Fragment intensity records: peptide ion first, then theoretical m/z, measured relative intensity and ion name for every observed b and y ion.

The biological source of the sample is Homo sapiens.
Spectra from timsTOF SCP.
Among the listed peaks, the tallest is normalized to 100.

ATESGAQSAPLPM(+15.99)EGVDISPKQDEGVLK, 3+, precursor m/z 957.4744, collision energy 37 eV
[
* 446.1881	18 b5
* 507.2849	35 y9(2+)
* 517.2253	11 b6
* 550.8010	43 y10(2+)
* 645.2839	52 b7
* 664.8564	27 y12(2+)
* 732.3159	23 b8
* 742.9014	38 y14(2+)
* 788.4149	54 y7
* 803.3530	100 b9
* 929.4668	49 y17(2+)
* 1013.4898	46 b11
* 1034.5352	61 y19(2+)
* 1070.0537	55 y20(2+)
* 1113.5697	44 y21(2+)
* 1177.5990	44 y22(2+)
* 1285.1443	40 y25(2+)
]

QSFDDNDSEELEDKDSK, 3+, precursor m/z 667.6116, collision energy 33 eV
[
* 234.1448	60 y2
* 349.1718	43 y3
* 363.1663	33 b3
* 417.7138	51 y7(2+)
* 477.2667	29 y4
* 478.1932	41 b4
* 546.7564	51 y9(2+)
* 590.2724	40 y10(2+)
* 592.2937	100 y5
* 593.2202	68 b5
* 704.8074	40 y12(2+)
* 707.2631	36 b6
* 721.3363	43 y6
* 762.3208	49 y13(2+)
* 819.8343	67 y14(2+)
* 822.2900	30 b7
* 834.4203	28 y7
* 884.3450	44 b15(2+)
* 893.3685	51 y15(2+)
* 927.8610	60 b16(2+)
* 936.8845	56 y16(2+)
* 963.4630	16 y8
* 1038.3646	52 b9
* 1092.5055	28 y9
* 1179.5376	52 y10
* 1408.6074	27 y12
]

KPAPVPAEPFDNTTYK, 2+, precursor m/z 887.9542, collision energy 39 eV
[
* 297.1921	80 b3
* 493.3133	66 b5
* 626.3144	64 y5
* 741.3414	100 y6
* 790.4457	46 b8
* 1149.5939	46 b11
* 1185.5422	36 y10
* 1282.5950	79 y11
]

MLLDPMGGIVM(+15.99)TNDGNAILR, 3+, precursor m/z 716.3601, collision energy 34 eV
[
* 288.2030	31 y2
* 472.3242	5 y4
* 473.2428	25 b4
* 643.3886	56 y6
* 695.3614	100 y13(2+)
* 701.3361	29 b6
* 758.4155	41 y7
* 837.9188	39 y16(2+)
* 872.4584	37 y8
* 928.4631	11 b9
* 973.5062	20 y9
* 1120.5415	38 y10
]